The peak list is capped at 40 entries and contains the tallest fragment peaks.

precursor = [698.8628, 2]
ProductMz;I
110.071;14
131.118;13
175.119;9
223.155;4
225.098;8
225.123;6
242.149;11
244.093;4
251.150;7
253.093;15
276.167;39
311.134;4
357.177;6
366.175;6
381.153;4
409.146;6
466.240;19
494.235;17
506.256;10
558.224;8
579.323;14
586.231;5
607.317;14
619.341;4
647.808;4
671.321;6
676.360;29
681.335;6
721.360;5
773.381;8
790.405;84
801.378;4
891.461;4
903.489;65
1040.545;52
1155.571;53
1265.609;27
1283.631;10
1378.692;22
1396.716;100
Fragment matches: y1 +R at 175.119, y2 +T at 276.167, y5 +ELT at 619.341, y6 +G at 676.360, y7 +N at 790.405, b2 +HL at 251.150, b5 +QEV at 607.317, b6 +N at 721.360, y7-NH3 at 773.381, a2 at 223.155, a5 at 579.323, precursor at 1396.716, internal-QEV at 357.177, imm. H at 110.071
Call: HLQEVNGELTTR
How sure: very likely, 95%
Chemical formula: C58H97N19O21; Mass error: +0.3 ppm; Share of listed intensity explained: 46%; Bond coverage: 6 of 11; Observed mass: 1395.711 Da; Stretches of unproven order: H1-L2, Q3-V5, E8-T10

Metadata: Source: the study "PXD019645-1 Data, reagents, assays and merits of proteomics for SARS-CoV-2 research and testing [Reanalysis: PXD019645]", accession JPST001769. Cleaved with trypsin. Measurements were performed with Orbitrap Fusion Lumos as the instrument.